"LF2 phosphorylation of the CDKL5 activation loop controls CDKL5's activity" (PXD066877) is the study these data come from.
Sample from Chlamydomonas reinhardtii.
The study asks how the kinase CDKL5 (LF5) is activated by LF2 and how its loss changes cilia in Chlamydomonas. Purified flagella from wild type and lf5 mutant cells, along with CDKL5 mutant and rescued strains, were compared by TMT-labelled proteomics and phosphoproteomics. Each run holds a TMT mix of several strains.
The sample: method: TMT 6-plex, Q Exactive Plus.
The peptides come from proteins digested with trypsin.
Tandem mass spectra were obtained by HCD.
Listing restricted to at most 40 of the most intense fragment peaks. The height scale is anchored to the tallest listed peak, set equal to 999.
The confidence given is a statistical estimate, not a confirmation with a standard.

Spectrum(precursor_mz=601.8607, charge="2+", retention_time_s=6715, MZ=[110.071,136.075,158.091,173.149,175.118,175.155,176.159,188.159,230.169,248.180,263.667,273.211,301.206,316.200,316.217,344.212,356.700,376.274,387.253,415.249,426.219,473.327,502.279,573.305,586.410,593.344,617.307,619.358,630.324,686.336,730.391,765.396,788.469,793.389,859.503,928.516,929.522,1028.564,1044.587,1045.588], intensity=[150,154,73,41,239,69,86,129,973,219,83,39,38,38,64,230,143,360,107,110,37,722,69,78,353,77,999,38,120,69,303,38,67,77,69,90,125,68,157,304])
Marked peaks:
617.307: b4
230.169: whole tag
473.327: y2
376.274: y1
586.410: y3
730.391: b5
344.212: b1
415.249: b2
387.253: a2
593.344: precursor-NH3++
502.279: b3
859.503: y6
788.469: y5
316.217: a1
Peptide call: [TMT6plex]-NASDLPK[TMT6plex]
Probability: 99%
Alternatives: none
Modified residues: a TMT 6/10/11-plex tag on the N-terminus and a TMT 6/10/11-plex tag on K7
Mass error: -0.3 ppm
Bond coverage: 6 of 6
Source protein: Elongation factor Tu, chloroplastic (CHLRE_12g516200v5, A8JHX9)
Location: 499-505
Neutral mass: 1201.707 Da
Residues whose order the peaks leave open: none